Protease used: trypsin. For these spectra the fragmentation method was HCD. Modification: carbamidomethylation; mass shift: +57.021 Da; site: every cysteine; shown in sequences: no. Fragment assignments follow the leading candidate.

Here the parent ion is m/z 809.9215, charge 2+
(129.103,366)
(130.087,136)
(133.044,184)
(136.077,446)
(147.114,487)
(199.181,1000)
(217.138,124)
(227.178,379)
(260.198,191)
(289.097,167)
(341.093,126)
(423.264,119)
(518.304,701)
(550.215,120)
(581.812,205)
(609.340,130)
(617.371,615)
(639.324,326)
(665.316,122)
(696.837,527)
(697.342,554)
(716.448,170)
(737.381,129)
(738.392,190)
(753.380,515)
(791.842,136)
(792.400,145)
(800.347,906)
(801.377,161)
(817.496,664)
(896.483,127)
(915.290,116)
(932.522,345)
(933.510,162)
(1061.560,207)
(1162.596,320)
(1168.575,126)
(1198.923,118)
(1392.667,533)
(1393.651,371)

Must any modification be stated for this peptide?
No modification to report.

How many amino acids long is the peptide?
14 amino acid residues.

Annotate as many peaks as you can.
129.103  y(1)-H2O
130.087  y(1)-NH3
147.114  y(1)
199.181  a(2)
227.178  b(2)
518.304  y(4)
581.812  y(10) 2+
617.371  y(5)
639.324  y(11) 2+
696.837  y(12) 2+
697.342  y(12) 2+ isotope
716.448  y(6)
753.380  y(13) 2+
817.496  y(7)
932.522  y(8)
1061.560  y(9)
1162.596  y(10)
1392.667  y(12)

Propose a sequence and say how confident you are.
ILDDTEDTVVSQRK
How sure: 99%

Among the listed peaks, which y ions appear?
y1, y4, y5, y6, y7, y8, y9, y10, y11, y12 and y13.

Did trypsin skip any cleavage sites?
n = 1; after R13.

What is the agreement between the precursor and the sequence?
Calculation gives m/z 809.9178, hence an error of +4.6 ppm.